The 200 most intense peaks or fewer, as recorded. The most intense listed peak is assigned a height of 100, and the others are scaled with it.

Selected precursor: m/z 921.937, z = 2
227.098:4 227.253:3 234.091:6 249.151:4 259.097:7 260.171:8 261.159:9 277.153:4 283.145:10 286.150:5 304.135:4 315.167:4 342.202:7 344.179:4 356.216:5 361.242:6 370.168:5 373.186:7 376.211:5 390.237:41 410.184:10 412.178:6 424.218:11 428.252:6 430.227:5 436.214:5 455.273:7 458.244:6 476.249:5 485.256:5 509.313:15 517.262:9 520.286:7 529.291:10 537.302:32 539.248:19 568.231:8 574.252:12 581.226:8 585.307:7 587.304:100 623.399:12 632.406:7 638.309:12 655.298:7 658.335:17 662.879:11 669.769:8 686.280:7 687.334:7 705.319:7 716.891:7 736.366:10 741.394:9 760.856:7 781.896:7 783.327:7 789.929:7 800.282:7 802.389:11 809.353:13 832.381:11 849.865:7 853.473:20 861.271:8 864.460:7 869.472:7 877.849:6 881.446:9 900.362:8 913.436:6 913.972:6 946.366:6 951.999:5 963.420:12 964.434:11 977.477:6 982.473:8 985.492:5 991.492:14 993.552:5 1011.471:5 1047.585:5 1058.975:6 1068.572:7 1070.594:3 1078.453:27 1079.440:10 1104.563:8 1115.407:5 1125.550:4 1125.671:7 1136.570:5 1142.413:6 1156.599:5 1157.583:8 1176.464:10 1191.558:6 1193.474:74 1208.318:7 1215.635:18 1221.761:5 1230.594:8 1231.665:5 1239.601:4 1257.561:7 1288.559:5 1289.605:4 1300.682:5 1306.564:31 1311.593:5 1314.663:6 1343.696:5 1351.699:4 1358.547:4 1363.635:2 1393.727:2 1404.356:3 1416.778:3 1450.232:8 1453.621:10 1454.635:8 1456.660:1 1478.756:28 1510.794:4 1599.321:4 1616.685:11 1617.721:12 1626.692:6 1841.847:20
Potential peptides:
1. LIYFIDDMNMPEVDK, probability 0.99
Elemental formula: C83H127N17O26S2; Monoisotopic mass: 1841.8580 Da; Source protein: Dynein axonemal heavy chain 17 (Dnah17, Q69Z23); Residues the ladder does not order: N9-M10, P11-K15
Assignments:
- y_3-NH3, 344.18
- b_3, 390.24
- internal IYF, 424.22
- a_4, 509.31
- b_4, 537.30
- internal YFID, 539.25
- y_5, 587.30
- y_7, 832.38
- y_8, 963.42
- b_8, 1011.47
- y_9, 1078.45
- y_10-NH3, 1176.46
- y_10, 1193.47
- y_11-H2O, 1288.56
- y_11, 1306.56
- y_12, 1453.62
- y_12 13C, 1454.64
- y_13, 1616.69

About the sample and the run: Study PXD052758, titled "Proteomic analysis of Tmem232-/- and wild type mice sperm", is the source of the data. The sample was prepared from Mus musculus. Sample details: material: sperm from caudal epididymis; time: 8 weeks old; multiplexed genotypes: Tmem232 knockout and wild type. Peptides were generated by digestion with trypsin. Analysis was carried out on timsTOF Pro. Note that fragments of known charge are reported as if singly charged.